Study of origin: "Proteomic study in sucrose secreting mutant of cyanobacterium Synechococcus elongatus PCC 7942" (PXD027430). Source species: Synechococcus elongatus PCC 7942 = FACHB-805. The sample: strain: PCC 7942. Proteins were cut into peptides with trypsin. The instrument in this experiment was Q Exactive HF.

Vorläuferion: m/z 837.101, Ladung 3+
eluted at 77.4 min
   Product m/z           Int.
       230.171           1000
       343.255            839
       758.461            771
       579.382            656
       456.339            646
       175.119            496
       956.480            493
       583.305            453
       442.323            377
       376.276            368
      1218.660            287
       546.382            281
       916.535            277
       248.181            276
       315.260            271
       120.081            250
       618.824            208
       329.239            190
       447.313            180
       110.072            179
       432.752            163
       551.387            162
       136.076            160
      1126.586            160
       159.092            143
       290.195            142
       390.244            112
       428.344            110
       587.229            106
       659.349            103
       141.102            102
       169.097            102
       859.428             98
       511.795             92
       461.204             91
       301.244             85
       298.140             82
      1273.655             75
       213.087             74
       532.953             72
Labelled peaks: [(110.072, "Imm-H"), (120.081, "Imm-F"), (141.102, "int PA-CO"), (159.092, "Imm-W"), (169.097, "int PA"), (175.119, "y1"), (230.171, "tag ion"), (290.195, "b3++"), (298.140, "int PAE"), (301.244, "a1"), (329.239, "b1"), (432.752, "b6++"), (442.323, "b2"), (551.387, "a3"), (579.382, "b3"), (583.305, "b8++"), (587.229, "int PMGWD"), (618.824, "b9++"), (659.349, "y6"), (859.428, "y8"), (956.480, "y9"), (1126.586, "y11"), (1273.655, "y12")]
Proposed peptide: [TMT6plex]-VLHPMGWDAFGLPAENAAIDR (0.99)
Source protein: Leucine--tRNA ligase (leuS, Q31LW9)
Residues: 89-109
Taxon: Synechococcus elongatus
Measured neutral mass: 2508.281 Da
Order not fixed by the main ion series: P4-G6, W7-D8, G11-L12, A14-E15, N16-D20